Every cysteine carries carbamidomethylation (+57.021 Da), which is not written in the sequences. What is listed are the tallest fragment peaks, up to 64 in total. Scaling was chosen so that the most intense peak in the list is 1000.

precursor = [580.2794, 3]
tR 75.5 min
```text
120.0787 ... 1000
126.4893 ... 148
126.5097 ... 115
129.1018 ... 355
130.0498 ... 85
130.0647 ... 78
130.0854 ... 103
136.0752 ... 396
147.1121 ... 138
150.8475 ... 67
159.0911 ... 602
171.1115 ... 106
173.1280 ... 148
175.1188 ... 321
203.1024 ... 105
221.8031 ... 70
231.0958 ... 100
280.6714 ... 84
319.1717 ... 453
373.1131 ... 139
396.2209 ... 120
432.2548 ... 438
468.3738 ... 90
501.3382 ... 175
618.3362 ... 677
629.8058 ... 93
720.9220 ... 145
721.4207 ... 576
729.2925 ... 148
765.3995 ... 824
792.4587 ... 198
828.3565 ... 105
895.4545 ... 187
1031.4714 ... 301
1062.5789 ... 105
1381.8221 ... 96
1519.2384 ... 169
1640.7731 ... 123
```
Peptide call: QNM(ox)LENVEFWLGSR
Confidence in the match: 90%
Lower-ranked matches: none close
PTMs: oxidation on M3; Molecular formula: C76H115N21O24S; Theoretical neutral mass: 1737.8145 Da; Error: +1.1 ppm; Share of listed intensity explained: 52%; Cleavages seen: 5 of 13; Source protein: Nucleoporin NUP188 (SMACR_02230, A0A8S8ZMT2); Position in protein: 1791-1804; Organism: Sordaria macrospora; Measured neutral mass: 1737.816 Da
Labelled peaks: [(120.0787, "imm F"), (765.3995, "y6"), (618.3362, "y5"), (159.0911, "imm W"), (319.1717, "y3"), (432.2548, "y4"), (175.1188, "y1"), (729.2925, "b6-NH3"), (373.1131, "b3-NH3"), (171.1115, "LG internal"), (828.3565, "b7-NH3")]

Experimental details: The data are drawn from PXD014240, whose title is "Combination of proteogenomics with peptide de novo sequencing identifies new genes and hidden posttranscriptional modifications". The sample originates from Sordaria macrospora. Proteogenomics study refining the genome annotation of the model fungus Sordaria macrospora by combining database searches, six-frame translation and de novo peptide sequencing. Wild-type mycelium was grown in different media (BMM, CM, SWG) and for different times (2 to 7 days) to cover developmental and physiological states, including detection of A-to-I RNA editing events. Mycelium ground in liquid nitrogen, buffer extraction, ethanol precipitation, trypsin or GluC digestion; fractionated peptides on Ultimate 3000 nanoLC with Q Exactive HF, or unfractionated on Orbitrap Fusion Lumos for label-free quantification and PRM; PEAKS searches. Sample conditions: strain: R19027 (wild type); genotype: wild type; genome: PRJNA391581; material: mycelium; time: 7 days; medium: BMM liquid medium; method: trypsin digestion, pH 8. Digestion of the proteins employed trypsin.